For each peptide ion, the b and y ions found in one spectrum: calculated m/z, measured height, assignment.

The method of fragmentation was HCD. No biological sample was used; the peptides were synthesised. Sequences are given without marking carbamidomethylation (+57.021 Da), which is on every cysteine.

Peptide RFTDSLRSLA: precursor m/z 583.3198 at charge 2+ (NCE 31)
> 203.14	5 = y2+
> 304.18	3 = b2+
> 405.22	5 = b3+
> 438.74	40 = b7++
> 446.27	2 = y4+
> 482.25	19 = b8++
> 520.25	100 = b4+
> 538.80	25 = b9++
> 559.36	3 = y5+
> 607.28	11 = b5+
> 646.39	99 = y6+
> 720.37	11 = b6+
> 761.42	6 = y7+
> 862.46	12 = y8+
> 1009.53	19 = y9+

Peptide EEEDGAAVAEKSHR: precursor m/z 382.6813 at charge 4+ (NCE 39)
> 175.12	93 = y1+
> 259.09	16 = b2+
> 264.16	20 = y4++
> 276.16	2 = y7+++
> 312.18	27 = y2+
> 328.68	17 = y5++
> 364.20	65 = y6++
> 388.14	7 = b3+
> 399.21	100 = y3+
> 413.73	27 = y7++
> 449.25	15 = y8++
> 484.77	3 = y9++
> 513.28	4 = y10++
> 527.30	81 = y4+
> 560.18	5 = b5+
> 631.22	2 = b6+
> 656.35	45 = y5+
> 727.38	61 = y6+
> 826.45	5 = y7+

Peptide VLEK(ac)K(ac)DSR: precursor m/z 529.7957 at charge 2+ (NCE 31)
> 175.12	3 = y1+
> 213.16	26 = b2+
> 262.15	28 = y2+
> 342.20	2 = b3+
> 359.20	6 = y5++
> 377.18	15 = y3+
> 423.72	6 = y6++
> 480.26	22 = y7++
> 512.31	2 = b4+
> 547.28	28 = y4+
> 717.39	38 = y5+
> 797.44	1 = b6+
> 846.43	100 = y6+
> 959.52	16 = y7+